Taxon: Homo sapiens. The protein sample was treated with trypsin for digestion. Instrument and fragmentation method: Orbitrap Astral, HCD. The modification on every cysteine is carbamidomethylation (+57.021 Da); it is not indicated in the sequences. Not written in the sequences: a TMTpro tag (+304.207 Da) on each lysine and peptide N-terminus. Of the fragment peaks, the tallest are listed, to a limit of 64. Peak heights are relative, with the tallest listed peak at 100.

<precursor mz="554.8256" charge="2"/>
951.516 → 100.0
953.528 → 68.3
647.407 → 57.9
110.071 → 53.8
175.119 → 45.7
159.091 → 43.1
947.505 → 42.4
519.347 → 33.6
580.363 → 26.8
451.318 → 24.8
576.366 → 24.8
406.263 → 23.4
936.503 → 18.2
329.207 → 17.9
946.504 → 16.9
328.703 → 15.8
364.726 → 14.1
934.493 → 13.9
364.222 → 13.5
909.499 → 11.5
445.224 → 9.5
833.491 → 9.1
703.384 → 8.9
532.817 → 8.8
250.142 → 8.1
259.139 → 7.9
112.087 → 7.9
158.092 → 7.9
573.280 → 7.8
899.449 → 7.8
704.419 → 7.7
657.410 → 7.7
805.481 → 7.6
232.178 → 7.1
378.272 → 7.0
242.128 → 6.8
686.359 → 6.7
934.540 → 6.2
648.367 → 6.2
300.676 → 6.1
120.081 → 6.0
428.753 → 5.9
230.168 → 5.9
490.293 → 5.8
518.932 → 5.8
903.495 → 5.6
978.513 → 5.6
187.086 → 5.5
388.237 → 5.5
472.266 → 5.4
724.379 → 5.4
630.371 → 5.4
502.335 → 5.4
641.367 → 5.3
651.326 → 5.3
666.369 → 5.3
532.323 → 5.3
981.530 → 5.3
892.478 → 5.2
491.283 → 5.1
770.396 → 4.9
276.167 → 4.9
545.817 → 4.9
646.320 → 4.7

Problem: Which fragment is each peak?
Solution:
112.087	Imm-R-NH3
158.092	y1-NH3
159.091	Imm-W
175.119	y1
259.139	y2-NH3
276.167	y2
378.272	a1
406.263	b1
445.224	y3-NH3
519.347	b2
545.817	parent-H2O 2+
573.280	y5-NH3
576.366	b3
647.407	b4
686.359	y6-NH3
703.384	y6
833.491	b5
934.540	b6

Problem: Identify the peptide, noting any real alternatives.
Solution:
#1 TLGAWTR 98%